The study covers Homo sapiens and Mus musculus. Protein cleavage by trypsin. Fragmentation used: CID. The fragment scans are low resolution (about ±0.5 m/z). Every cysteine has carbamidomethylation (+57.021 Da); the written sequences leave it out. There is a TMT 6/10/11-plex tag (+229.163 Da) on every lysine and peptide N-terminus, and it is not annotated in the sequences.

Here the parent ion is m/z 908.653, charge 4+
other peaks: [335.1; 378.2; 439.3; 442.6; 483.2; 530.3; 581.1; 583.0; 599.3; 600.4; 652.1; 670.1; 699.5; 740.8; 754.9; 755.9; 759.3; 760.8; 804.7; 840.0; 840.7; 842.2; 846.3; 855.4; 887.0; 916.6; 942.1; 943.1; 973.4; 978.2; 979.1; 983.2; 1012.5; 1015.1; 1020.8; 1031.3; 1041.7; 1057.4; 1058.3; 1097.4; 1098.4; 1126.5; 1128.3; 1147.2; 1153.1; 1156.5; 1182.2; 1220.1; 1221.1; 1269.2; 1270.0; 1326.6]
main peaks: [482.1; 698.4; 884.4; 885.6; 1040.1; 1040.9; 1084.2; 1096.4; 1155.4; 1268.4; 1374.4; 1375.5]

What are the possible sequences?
{"QAGLVGEPDPEGSSPGTSESWNYDSNCVFCR": "firm"}

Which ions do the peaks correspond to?
335.1 -> y2 | 482.1 -> y3 | 483.2 -> y3 13C | 581.1 -> y4 | 599.3 -> b4 | 600.4 -> b4 13C | 698.4 -> b5 | 699.5 -> b5 13C | 760.8 -> y11²⁺ | 855.4 -> y6 | 884.4 -> b7 | 885.6 -> b7 13C | 1040.1 -> y17²⁺ | 1057.4 -> y8 | 1058.3 -> y8 13C | 1096.4 -> b9 | 1097.4 -> b9 13C | 1155.4 -> y20²⁺ | 1220.1 -> y21²⁺ | 1268.4 -> y22²⁺ | 1374.4 -> y24²⁺